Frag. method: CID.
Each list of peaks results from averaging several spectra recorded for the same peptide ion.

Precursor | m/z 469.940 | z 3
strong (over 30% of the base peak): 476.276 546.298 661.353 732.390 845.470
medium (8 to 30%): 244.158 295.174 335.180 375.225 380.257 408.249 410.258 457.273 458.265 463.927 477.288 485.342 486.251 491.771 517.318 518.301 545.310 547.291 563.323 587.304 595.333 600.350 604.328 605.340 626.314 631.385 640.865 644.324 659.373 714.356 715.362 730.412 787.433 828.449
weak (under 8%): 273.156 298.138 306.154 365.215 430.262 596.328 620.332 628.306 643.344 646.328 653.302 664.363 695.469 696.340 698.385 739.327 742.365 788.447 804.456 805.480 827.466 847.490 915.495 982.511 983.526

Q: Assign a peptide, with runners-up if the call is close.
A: QALLHLAGQTSLR
ID confidence: 99%

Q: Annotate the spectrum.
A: 375.225 [y(3)], 476.276 [y(4)], 604.328 [y(5)], 661.353 [y(6)], 732.390 [y(7)], 845.470 [y(8)], 982.511 [y(9)], 491.771 [y(9) 2+], 563.323 [b(5)], 804.456 [b(8)], 458.265 [y(4)-H2O], 587.304 [y(5)-NH3], 643.344 [y(6)-H2O], 644.324 [y(6)-NH3], 715.362 [y(7)-NH3], 827.466 [y(8)-H2O], 828.449 [y(8)-NH3], 596.328 [y(11)-NH3 2+], 295.174 [b(3)-H2O], 408.249 [b(4)-H2O], 545.310 [b(5)-H2O], 546.298 [b(5)-NH3], 273.156 [b(5)-H2O 2+], 659.373 [b(6)-NH3], 730.412 [b(7)-NH3], 365.215 [b(7)-H2O 2+], 787.433 [b(8)-NH3], 915.495 [b(9)-NH3], 463.927 [parent-H2O 3+], 477.288 [y(4) 13C], 605.340 [y(5) 13C], 788.447 [b(8)-NH3 13C], 983.526 [y(9) 13C]

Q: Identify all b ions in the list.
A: b5 and b8.